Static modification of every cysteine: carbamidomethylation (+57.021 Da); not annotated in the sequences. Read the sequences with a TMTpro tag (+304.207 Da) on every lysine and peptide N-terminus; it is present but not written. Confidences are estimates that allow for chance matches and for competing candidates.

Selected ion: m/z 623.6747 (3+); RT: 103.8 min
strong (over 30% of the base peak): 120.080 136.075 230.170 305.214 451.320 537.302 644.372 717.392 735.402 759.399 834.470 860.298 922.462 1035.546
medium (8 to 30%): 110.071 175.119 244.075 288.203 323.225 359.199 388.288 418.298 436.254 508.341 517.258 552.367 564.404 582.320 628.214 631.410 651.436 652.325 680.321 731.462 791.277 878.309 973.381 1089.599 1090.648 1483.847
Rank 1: MTPTVLYDVQELR
Conf.: 0.99
Molecular formula: C77[13C]7H138N18[15N]2O25S
Error: -0.8 ppm
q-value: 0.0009
Source protein: Annexin A4 (Anxa4, P97429)
Location: 84-96
Organism: Mus musculus
Precursor neutral mass: 1868.002 Da
Stretches of unproven order: P3-T4, V9-E11
Fragment matches:
136.075  imm Y
175.119  y1
288.203  y2
305.214  tag ion
436.254  b1
537.302  b2
644.372  y5
735.402  b4
759.399  y6
834.470  b5
922.462  y7
1035.546  y8

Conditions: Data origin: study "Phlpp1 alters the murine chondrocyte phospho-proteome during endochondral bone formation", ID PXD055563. Sample species: Mus musculus. Conditions of this sample: material: chondrocytes; extract: total protein (unenriched); fraction: 06. The sample was digested using trypsin. The measurements were made on Orbitrap Fusion Lumos.